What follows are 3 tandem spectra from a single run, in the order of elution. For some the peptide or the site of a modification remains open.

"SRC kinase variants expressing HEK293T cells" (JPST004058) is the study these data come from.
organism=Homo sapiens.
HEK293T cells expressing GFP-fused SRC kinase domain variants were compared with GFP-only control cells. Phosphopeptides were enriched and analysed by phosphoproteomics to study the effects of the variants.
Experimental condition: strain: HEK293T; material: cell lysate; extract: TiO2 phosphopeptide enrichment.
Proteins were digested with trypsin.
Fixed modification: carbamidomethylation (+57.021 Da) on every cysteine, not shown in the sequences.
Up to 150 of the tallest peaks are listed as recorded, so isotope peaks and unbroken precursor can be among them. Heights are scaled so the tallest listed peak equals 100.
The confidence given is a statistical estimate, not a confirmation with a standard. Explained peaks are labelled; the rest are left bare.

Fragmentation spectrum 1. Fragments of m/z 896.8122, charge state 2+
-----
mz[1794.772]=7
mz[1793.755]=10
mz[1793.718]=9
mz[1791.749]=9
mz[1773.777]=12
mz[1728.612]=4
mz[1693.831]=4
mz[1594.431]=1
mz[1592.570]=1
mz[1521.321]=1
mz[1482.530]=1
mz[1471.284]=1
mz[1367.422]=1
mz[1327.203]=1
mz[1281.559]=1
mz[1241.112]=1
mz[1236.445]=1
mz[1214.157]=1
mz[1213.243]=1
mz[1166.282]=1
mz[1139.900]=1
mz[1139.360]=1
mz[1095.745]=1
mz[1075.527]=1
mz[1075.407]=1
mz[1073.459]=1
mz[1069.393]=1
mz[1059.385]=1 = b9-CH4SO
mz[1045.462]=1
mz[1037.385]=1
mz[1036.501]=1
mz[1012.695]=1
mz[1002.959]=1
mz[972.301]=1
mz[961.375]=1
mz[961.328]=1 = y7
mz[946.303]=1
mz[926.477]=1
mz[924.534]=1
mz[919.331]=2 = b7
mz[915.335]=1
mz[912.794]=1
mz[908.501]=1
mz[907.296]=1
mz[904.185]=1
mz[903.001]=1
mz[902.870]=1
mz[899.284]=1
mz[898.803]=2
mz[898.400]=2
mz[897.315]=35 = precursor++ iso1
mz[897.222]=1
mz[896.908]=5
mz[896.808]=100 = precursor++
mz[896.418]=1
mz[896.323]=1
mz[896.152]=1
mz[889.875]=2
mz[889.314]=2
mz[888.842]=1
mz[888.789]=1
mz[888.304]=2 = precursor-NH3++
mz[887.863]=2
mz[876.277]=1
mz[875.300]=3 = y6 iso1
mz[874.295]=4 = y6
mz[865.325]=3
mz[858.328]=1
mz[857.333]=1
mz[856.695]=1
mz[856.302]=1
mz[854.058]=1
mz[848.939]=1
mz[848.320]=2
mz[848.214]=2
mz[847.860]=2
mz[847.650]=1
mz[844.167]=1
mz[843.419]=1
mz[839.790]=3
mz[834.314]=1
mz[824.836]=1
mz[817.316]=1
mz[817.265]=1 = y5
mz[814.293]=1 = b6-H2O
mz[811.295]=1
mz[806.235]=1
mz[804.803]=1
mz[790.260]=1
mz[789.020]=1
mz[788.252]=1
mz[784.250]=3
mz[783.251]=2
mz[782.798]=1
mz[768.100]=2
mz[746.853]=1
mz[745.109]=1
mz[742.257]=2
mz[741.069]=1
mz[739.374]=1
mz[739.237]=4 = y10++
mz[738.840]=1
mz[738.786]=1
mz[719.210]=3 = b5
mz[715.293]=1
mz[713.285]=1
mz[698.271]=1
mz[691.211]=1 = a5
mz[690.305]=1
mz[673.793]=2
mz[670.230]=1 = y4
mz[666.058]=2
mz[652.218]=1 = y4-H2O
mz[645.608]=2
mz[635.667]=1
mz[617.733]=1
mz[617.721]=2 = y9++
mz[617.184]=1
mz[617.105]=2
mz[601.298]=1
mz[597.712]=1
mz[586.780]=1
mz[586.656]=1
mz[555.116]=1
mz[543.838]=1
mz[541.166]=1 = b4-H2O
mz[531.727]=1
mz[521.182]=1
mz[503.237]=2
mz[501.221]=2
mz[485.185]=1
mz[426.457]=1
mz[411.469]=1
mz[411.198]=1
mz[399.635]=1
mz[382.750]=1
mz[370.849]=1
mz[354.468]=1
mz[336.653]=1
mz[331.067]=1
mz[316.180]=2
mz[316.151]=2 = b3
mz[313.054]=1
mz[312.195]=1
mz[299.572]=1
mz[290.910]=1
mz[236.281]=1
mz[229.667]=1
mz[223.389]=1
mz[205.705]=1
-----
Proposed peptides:
- DLSY(+79.97)CLSGM(+15.99)Y(+79.97)DHR 0.90

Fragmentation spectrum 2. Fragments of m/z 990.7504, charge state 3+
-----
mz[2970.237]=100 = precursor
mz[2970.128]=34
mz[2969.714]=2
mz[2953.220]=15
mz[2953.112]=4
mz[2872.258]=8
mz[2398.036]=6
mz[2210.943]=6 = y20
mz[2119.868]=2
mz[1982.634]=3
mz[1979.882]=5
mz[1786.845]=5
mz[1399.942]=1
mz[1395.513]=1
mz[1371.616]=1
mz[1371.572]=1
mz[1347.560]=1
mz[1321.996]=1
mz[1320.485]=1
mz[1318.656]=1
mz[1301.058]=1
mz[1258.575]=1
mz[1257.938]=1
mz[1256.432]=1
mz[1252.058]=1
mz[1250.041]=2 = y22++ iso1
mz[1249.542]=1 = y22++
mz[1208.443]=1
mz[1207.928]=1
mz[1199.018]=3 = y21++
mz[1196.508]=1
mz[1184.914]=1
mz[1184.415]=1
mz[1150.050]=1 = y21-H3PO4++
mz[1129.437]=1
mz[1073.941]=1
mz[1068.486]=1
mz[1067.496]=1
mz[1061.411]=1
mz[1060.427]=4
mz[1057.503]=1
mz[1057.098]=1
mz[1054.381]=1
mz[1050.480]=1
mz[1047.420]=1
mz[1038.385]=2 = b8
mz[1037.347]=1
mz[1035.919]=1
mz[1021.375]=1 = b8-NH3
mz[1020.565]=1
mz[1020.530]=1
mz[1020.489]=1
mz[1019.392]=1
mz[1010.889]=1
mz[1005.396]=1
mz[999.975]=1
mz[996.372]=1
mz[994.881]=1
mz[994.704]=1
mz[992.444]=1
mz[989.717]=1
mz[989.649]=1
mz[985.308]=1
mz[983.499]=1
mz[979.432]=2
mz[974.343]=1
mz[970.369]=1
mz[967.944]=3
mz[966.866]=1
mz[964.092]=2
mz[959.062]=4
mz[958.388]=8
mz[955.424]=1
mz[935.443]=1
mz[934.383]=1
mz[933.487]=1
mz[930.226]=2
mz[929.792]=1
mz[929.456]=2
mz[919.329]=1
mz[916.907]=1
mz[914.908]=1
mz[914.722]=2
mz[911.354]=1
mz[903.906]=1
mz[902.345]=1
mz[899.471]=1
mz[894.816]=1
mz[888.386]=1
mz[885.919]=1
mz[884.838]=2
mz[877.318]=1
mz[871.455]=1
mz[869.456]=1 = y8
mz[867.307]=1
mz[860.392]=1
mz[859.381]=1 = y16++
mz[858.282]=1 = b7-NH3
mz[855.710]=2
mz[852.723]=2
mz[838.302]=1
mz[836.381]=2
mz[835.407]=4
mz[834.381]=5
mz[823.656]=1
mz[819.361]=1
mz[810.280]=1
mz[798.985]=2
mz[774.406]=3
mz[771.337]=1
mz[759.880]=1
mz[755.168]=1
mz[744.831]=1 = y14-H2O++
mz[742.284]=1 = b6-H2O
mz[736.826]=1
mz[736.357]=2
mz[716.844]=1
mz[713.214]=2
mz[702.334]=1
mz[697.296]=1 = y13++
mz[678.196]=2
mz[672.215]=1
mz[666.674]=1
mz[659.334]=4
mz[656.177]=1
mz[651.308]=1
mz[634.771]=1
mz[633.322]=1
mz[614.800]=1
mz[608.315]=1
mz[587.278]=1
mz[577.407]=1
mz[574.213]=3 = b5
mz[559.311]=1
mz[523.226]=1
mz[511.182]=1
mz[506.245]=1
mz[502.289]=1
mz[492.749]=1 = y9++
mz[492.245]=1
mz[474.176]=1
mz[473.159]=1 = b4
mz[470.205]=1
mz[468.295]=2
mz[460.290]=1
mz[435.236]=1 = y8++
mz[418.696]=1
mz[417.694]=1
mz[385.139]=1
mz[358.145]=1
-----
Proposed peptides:
- NDQDTWDYTNPNLS(+79.97)GQGDPGSNPNKR 0.90

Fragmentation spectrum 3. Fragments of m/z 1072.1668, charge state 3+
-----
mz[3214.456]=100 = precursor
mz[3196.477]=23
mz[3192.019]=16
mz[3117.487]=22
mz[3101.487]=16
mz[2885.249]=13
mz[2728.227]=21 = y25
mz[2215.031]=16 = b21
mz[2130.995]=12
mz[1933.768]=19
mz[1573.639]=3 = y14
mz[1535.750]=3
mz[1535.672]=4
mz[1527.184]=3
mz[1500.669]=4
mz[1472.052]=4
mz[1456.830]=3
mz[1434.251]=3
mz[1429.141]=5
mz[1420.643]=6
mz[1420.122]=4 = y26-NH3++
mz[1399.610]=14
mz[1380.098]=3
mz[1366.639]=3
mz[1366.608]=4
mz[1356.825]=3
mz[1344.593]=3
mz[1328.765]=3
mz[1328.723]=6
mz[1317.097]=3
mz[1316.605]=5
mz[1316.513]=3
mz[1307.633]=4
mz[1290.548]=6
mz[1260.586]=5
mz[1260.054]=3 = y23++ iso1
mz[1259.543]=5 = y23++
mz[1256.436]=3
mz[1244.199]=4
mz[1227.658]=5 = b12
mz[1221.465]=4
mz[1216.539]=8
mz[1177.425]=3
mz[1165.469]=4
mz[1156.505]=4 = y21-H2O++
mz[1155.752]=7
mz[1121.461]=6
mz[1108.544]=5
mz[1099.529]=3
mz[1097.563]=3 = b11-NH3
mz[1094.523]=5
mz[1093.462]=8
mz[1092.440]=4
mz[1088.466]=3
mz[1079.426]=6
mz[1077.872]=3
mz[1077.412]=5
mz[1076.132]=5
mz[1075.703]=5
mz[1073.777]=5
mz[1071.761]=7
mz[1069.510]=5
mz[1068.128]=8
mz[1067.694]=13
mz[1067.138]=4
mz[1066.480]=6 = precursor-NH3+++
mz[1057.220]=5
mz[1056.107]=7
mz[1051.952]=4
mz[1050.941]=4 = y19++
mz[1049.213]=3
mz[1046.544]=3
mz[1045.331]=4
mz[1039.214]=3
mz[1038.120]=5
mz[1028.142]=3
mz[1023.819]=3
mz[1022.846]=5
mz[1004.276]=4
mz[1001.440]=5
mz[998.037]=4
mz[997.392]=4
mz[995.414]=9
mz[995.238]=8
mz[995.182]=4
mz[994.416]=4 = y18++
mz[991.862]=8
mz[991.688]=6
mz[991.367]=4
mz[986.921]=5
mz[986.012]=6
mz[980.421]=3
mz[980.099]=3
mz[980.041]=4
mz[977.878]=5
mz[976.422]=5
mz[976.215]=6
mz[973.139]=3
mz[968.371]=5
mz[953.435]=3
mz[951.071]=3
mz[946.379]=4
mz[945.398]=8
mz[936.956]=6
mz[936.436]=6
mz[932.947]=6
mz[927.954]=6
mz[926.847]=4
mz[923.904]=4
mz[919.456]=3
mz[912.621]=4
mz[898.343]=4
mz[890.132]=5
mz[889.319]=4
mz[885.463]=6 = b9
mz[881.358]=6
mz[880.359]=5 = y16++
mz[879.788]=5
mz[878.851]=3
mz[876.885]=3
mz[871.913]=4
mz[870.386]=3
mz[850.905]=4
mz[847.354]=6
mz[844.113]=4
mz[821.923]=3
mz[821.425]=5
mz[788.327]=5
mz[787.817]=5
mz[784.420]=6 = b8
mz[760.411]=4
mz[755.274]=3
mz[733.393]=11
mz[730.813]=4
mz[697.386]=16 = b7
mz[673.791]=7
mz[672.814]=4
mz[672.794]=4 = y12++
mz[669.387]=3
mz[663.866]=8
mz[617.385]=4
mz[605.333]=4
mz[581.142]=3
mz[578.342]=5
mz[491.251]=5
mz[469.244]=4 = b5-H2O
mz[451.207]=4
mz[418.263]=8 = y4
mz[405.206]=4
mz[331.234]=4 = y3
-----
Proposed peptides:
- TVASQPISTQTLVEGENDEQSS(+79.97)TDQASAIK 0.40
- TVASQPISTQTLVEGENDEQS(+79.97)STDQASAIK 0.25
- TVASQPISTQTLVEGENDEQSST(+79.97)DQASAIK 0.20